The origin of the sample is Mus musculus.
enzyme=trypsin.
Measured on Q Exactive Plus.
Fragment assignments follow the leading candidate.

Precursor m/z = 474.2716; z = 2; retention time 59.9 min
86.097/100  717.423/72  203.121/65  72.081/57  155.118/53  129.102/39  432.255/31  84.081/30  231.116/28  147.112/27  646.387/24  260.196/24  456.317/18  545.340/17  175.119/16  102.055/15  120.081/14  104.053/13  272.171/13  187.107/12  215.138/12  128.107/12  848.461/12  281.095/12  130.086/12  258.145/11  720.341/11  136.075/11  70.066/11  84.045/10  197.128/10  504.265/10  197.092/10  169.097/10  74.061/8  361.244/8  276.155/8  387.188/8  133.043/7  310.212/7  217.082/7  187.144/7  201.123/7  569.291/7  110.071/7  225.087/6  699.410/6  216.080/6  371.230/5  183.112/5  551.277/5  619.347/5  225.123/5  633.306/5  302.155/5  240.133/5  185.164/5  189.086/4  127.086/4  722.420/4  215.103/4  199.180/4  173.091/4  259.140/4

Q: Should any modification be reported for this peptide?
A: No, none.

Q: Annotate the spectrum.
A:
175.119  y1
432.255  y4
545.340  y5
646.387  y6
717.423  y7
848.461  y8
231.116  b2
302.155  b3
259.140  y2-17
699.410  y7-18
203.121  a2
173.091  int(AT)
183.112  int(VT-18)
187.144  int(TI-28)
197.128  int(TI-18)
201.123  int(VT)
215.138  int(TI)
240.133  int(GVT-18)
258.145  int(GVT)
371.230  int(TIGV)
72.081  immonium V
74.061  immonium T
86.097  immonium L/I
104.053  immonium M

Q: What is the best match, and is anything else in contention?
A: VMATIGVTR [99%]